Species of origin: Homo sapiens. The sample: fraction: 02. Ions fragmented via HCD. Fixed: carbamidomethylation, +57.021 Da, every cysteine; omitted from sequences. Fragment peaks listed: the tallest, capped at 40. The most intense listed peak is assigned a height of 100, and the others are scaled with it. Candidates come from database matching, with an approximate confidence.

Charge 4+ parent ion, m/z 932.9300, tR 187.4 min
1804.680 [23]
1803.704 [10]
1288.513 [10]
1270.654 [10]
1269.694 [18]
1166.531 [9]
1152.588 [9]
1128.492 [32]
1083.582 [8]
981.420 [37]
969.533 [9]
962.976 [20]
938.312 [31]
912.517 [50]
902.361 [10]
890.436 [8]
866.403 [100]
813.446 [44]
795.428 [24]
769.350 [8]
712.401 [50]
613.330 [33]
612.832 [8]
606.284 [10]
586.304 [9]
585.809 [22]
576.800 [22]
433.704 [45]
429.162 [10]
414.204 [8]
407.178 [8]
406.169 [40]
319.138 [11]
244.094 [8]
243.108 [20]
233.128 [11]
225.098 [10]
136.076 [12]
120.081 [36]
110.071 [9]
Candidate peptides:
#1 VREEVVTVGNSVNEGLNQPTDDSCFDPYTVSHY with an M+1 precursor (0.90)
Modified residues: only the fixed ones; Chemical formula: C159H239N43O59S; Theoretical neutral mass: 3726.6744 Da; Share of listed intensity explained: 86%; Backbone bonds with an ion: 17 of 32; Source protein: Fibronectin (FN1, P02751); Organism: Homo sapiens; Precursor neutral mass: 3727.691 Da (M+1 peak)
Fragment ions:
- 866.403: y7
- 912.517: b8
- 712.401: b6
- 433.704: y7 2+
- 813.446: b7
- 406.169: y3
- 981.420: y8
- 120.081: b2-NH3 2+
- 613.330: b5
- 1128.492: y9
- 795.428: b7-H2O
- 585.809: b11 2+
- 576.800: b11-H2O 2+
- 962.976: b18 2+
- 243.108: internal-NQ
- 1269.694: b12
- 136.076: imm(Y)
- 319.138: y2
- 225.098: internal-SH
- 1288.513: y10
- 902.361: y15 2+
- 429.162: internal-PTDD
- 1803.704: y15
- 606.284: y5
- 969.533: b9
- 1152.588: b11-H2O
- 110.071: imm(H)
- 769.350: y6
- 1083.582: b10
- 890.436: b17-NH3 2+
- 244.094: internal-NE